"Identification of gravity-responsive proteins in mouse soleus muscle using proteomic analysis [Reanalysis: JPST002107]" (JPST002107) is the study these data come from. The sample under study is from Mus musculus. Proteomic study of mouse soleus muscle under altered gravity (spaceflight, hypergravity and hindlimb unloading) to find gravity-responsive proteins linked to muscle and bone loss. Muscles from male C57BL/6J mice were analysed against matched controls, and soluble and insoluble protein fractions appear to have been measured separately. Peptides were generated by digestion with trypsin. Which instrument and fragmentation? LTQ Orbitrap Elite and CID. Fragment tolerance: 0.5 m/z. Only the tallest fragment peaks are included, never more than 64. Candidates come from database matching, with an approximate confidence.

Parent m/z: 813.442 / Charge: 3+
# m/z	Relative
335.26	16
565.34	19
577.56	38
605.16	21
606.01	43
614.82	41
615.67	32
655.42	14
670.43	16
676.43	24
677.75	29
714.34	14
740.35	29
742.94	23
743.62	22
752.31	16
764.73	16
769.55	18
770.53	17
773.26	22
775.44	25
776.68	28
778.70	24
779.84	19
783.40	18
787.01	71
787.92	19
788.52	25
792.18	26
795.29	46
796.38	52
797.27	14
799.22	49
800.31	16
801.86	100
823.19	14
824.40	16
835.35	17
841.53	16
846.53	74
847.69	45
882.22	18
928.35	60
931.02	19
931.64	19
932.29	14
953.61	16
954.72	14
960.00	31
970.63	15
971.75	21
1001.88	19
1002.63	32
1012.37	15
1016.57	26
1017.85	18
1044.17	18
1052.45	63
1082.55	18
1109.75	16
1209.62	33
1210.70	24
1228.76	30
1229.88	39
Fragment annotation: none
Best hit: not identified
Measured neutral mass: 2437.304 Da